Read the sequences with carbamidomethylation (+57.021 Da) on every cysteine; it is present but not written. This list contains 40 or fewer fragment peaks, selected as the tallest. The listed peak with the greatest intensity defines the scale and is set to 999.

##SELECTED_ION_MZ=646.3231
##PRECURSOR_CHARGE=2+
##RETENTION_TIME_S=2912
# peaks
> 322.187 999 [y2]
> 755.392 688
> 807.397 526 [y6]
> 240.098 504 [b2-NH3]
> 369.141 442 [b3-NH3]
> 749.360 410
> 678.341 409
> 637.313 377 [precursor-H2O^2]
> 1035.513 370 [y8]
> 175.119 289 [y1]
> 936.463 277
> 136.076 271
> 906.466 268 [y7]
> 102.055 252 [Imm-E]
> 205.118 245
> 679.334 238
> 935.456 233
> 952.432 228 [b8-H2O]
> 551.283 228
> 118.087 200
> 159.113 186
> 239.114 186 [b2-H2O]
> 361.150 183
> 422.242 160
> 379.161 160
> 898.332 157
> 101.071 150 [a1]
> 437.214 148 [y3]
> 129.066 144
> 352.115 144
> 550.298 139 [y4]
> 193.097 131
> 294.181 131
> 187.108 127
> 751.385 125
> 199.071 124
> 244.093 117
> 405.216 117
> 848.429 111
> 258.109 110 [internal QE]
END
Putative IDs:
1. QQEVEQLDFR (prob. 0.90)
Calculated mass: 1290.6204 Da; Precursor error: +8.7 ppm; Cleavages seen: 7 of 9; Order not shown by the fragments: E5-Q6

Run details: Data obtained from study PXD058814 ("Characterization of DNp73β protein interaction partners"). The sample originates from Homo sapiens. Conditions of this sample: strain: Saos-2; material: cells; extract: co-immunoprecipitate. Protein digestion was performed with trypsin. MS instrument: Q Exactive HF | fragmentation: HCD.